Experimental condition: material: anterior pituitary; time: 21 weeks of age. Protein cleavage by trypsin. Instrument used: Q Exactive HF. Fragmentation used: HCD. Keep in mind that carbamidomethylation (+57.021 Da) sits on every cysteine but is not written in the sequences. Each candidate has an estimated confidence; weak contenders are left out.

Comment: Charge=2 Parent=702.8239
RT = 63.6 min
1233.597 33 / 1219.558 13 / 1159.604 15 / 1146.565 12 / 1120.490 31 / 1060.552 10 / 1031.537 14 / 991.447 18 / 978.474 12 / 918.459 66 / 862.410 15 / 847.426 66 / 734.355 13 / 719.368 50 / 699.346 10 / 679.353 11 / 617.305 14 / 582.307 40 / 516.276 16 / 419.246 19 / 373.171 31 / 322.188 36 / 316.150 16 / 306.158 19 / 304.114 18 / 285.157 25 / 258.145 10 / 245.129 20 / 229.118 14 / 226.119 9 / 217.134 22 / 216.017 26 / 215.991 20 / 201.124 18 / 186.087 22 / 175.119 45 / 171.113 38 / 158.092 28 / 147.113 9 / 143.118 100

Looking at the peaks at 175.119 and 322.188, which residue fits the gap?
Gap of 147.069 observed, consistent with residue mass 147.068 for phenylalanine (F).

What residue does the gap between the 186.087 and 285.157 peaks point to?
They sit 99.070 apart, and that matches valine (V) (residue mass 99.068).

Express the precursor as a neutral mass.
Result 1403.633 Da; calc: (m/z − 1.00728) × 2.

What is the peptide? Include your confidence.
{"NAVEEYVYDFR": "high"}

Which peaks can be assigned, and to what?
[(158.092, "a2"), (175.119, "y1"), (186.087, "b2"), (285.157, "b3"), (322.188, "y2"), (699.346, "y5"), (862.410, "y6"), (991.447, "y7"), (1120.490, "y8"), (1219.558, "y9")]